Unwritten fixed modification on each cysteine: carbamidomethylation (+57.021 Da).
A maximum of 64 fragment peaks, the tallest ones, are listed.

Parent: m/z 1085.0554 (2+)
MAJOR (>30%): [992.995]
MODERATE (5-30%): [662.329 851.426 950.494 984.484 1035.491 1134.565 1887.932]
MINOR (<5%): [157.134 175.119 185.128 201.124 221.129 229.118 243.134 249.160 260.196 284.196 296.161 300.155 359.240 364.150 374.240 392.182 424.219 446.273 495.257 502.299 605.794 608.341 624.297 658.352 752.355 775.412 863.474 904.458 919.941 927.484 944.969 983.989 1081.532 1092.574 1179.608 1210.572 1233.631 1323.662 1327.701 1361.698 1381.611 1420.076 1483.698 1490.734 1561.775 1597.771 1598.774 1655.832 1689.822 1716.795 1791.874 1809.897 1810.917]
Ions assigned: a2 (157.134) | b2 (185.128) | int(EI) (243.134) | y2 (260.196) | int(PPT) (296.161) | y3 (374.240) | int(PPTQ) (424.219) | int(PPTQA) (495.257) | y4 (502.299) | b6 (608.341) | int(PPTQAE) (624.297) | y5 (662.329) | y6 (775.412) | y7 (904.458) | y17-H2O^2+ (983.989) | y17-NH3^2+ (984.484) | y17^2+ (992.995) | y8 (1035.491) | y9 (1134.565) | y10 (1233.631) | y11 (1361.698) | y12 (1490.734) | y13 (1561.775) | y14 (1689.822) | y16 (1887.932)
Putative peptide: ALPPTQAEQVVMEICQNLK
Conf.: high
Competing matches: n/a
Modifications: only the fixed ones | Elemental formula: C93H157N25O30S2 | Monoisotopic mass: 2168.0970 Da | Error: -0.3 ppm | Matched intensity: 67% | Bonds covered: 15 of 18 | Taxon: Synechocystis sp. | Measured neutral mass: 2168.096 Da | Residues the ladder does not order: A1-L2, P4-T5, L18-K19

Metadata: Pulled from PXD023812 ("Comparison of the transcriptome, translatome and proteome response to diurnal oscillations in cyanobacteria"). Taxon: Synechocystis sp. PCC 6803 substr. GT-I. Experimental condition: strain: PCC 6803 substrain GT-I; material: cells; medium: BG-11; setting: turbidostat photobioreactor, artificial day-night light regime, 7% CO2. Cleaved with trypsin. Tandem mass spectra were obtained on Q Exactive HF by means of HCD fragmentation.